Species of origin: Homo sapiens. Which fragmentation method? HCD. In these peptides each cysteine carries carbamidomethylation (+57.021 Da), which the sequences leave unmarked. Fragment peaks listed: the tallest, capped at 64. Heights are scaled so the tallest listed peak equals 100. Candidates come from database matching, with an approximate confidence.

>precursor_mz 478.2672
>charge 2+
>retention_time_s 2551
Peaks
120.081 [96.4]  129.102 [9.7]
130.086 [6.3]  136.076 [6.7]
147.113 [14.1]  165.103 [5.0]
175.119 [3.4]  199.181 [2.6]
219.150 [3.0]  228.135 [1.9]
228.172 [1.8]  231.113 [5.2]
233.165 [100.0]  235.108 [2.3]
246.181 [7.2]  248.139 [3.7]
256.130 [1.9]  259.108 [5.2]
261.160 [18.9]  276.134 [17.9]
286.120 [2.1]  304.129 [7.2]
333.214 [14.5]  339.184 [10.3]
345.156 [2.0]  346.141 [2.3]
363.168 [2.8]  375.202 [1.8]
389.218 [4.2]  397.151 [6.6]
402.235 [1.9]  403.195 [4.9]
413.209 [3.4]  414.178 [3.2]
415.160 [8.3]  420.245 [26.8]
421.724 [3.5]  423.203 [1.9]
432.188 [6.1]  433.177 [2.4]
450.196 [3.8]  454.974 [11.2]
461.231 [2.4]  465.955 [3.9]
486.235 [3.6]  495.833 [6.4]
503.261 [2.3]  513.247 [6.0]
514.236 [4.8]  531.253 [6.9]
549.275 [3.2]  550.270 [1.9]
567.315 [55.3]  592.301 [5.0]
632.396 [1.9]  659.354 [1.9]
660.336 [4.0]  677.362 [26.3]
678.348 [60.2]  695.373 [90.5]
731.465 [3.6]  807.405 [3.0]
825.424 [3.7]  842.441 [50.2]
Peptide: LFQFSSVK (99%)
Modifications: none
Error: +2.5 ppm
Share of listed intensity explained: 80%
Protein match: DNA excision repair protein ERCC-6-like (ERCC6L, Q2NKX8)
Location: 1050-1057
Species: Homo sapiens
Neutral mass: 954.520 Da
Peak labels: 147.11 [y1], 246.18 [y2], 333.21 [y3], 420.25 [y4], 567.32 [y5], 695.37 [y6], 842.44 [y7], 421.72 [y7^2+], 261.16 [b2], 389.22 [b3], 129.10 [y1-18], 130.09 [y1-17], 228.17 [y2-18], 402.24 [y4-18], 677.36 [y6-18], 678.35 [y6-17], 339.18 [y6-18^2+], 413.21 [y7-17^2+], 233.17 [a2], 235.11 [internal-FS], 248.14 [internal-FQ-28], 276.13 [internal-FQ], 345.16 [internal-QFS-18], 363.17 [internal-QFS], 423.20 [internal-FQF], 450.20 [internal-QFSS], 120.08 [immonium F]